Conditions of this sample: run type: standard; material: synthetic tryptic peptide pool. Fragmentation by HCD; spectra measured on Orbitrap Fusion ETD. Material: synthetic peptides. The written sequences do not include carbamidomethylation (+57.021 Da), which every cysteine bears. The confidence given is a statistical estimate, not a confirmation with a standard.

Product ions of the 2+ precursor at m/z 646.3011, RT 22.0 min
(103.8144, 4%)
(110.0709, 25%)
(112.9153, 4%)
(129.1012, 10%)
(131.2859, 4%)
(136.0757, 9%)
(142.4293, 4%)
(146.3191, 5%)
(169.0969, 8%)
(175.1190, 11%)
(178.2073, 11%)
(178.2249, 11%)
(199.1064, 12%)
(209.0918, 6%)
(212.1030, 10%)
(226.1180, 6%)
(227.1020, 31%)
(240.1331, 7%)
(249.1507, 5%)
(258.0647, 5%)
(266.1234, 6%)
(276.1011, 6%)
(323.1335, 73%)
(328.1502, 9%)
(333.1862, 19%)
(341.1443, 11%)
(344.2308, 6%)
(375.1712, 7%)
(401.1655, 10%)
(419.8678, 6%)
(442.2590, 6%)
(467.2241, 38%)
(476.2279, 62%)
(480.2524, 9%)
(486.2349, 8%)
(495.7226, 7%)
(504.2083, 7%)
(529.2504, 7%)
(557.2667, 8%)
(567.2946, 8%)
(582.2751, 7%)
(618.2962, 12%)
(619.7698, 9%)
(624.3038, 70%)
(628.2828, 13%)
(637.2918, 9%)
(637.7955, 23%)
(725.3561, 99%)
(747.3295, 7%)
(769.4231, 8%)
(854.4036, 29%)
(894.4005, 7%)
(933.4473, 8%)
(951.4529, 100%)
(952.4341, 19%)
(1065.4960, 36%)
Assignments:
m/z 951.45: y9
m/z 725.36: y7
m/z 323.13: b3-18
m/z 624.30: y6
m/z 476.23: y9(2+)
m/z 467.22: y9-18(2+)
m/z 1065.50: y10
m/z 227.10: b2
m/z 854.40: y8
m/z 637.80: prec-17(2+)
m/z 333.19: y3
m/z 199.11: a2
m/z 175.12: y1
m/z 341.14: b3
m/z 212.10: internal PN
m/z 328.15: internal PET
m/z 480.25: y4
m/z 637.29: prec-18(2+)
m/z 567.29: y5
m/z 933.45: y9-18
m/z 209.09: b2-18
Leading candidate: EPNPETGSFGTR
Est. probability: 99%
Mods: none | Formula: C54H82N16O21 | Precursor error: +2.8 ppm | Explained intensity: 70% | Bonds covered: 9 of 11 | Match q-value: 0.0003 | Residues the ladder does not order: E1-P2, G10-T11